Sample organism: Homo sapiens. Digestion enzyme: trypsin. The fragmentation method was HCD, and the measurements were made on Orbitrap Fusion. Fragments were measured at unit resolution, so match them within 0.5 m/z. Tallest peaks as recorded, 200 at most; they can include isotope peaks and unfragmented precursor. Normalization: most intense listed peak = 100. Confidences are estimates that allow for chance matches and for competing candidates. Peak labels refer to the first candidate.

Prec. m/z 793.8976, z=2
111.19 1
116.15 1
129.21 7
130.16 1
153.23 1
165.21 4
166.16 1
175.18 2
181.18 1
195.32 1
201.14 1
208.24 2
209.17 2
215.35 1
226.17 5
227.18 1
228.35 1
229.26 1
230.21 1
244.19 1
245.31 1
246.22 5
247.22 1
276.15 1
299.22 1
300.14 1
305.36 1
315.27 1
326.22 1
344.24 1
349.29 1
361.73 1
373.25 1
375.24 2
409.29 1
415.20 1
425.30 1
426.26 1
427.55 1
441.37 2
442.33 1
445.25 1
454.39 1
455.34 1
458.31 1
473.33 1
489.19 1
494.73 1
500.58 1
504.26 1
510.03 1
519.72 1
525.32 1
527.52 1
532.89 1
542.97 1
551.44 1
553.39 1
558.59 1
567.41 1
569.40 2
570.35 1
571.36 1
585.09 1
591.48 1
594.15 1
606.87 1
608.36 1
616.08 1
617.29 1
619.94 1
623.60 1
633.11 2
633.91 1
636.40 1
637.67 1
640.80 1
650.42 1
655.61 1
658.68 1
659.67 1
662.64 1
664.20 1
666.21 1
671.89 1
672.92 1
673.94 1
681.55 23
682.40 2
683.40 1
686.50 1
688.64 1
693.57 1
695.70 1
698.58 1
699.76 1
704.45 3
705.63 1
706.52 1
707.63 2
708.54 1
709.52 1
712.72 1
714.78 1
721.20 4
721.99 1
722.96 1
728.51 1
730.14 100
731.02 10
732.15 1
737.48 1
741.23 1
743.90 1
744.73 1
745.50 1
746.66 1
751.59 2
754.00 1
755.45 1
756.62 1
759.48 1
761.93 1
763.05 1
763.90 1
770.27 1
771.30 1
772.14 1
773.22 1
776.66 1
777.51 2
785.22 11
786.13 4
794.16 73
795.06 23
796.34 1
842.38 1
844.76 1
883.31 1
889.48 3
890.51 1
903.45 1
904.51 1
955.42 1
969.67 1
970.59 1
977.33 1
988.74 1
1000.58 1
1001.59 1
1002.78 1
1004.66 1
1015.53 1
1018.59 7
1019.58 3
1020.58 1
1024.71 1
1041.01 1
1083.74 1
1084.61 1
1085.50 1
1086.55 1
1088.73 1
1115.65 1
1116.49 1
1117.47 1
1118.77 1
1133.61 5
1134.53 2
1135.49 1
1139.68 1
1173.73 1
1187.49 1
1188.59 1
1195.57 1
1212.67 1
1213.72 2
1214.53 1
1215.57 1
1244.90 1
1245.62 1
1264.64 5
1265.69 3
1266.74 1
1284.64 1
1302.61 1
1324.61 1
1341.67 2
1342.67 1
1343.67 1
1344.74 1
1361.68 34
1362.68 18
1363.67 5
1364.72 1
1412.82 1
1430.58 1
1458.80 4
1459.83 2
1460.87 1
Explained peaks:
226.17 b2
246.22 y2
375.24 y3
633.11 y10 2+
681.55 y11 2+
704.45 y6
705.63 y6 iso1
730.14 y12 2+
785.22 parent-H2O 2+
889.48 y7
890.51 y7 iso1
1018.59 y8
1019.58 y8 iso1
1133.61 y9
1134.53 y9 iso1
1264.64 y10
1265.69 y10 iso1
1361.68 y11
1362.68 y11 iso1
1458.80 y12
1459.83 y12 iso1
Leading candidate: KPPMDEK[Carbamidomethyl]SLEEAR
How sure: fairly confident, 90%
Modifications: carbamidomethylation on K7
Share of listed intensity explained: 50%
Cleavages seen: 9 of 12
Order taken from the database: S8-E10, A12-R13